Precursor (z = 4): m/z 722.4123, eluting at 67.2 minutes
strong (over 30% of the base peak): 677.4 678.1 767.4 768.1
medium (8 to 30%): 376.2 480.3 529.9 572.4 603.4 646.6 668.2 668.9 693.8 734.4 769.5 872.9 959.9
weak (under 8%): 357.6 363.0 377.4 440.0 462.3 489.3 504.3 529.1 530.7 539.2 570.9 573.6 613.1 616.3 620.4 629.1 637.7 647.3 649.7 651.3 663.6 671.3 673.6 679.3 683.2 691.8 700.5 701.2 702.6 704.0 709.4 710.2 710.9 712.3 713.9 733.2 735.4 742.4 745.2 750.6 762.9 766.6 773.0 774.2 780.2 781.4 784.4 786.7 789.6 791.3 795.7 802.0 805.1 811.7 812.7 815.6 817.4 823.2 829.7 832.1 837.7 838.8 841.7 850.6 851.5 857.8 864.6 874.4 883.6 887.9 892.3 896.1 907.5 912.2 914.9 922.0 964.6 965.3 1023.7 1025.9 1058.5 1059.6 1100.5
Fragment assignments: {"376.2": "y1 +K[+229.1629]", "504.3": "y2 +Q", "734.4": "y4 +ET", "572.4": "y8 2+", "677.4": "y10 2+ +PL", "1058.5": "b8", "529.9": "b8 2+", "603.4": "b9 2+ +F", "767.4": "b12 2+ +SQL", "872.9": "b14 2+ +PL", "480.3": "y6 2+ or b7 2+", "735.4": "y4 iso1", "1059.6": "b8 iso1"}
Proposed sequence: [+229.1629]-EATTLTIVFSQLPLPSPQETQK[+229.1629]
Match probability: 99%
Could also be: none found
PTMs: a TMT 6/10/11-plex tag on the N-terminus and a TMT 6/10/11-plex tag on K22
Calculated monoisotopic mass: 2885.6156 Da
Matched intensity: 39%
Protein's organism: Homo sapiens
Precursor neutral mass: 2885.620 Da
Order not fixed by the main ion series: E1-V8, S10-L12, P13-L14, P15-Q18, E19-T20

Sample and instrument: Taxonomy: Homo sapiens. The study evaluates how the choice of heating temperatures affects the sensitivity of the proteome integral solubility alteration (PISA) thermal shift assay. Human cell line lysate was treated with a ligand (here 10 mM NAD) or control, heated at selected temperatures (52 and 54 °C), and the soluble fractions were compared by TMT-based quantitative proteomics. Lysates reduced (TCEP), alkylated (iodoacetamide), SP3 on-bead Lys-C/trypsin digestion, TMT labelling, pooling, high-pH reversed-phase fractionation into 24 fractions; LC-MS/MS with FAIMS on Orbitrap Fusion. Recorded for this sample: material: cell line lysate. Enzymatic digestion was performed using trypsin. Note that the data were acquired on Orbitrap Fusion with CID fragmentation. Fragments were measured at unit resolution, so match them within 0.5 m/z.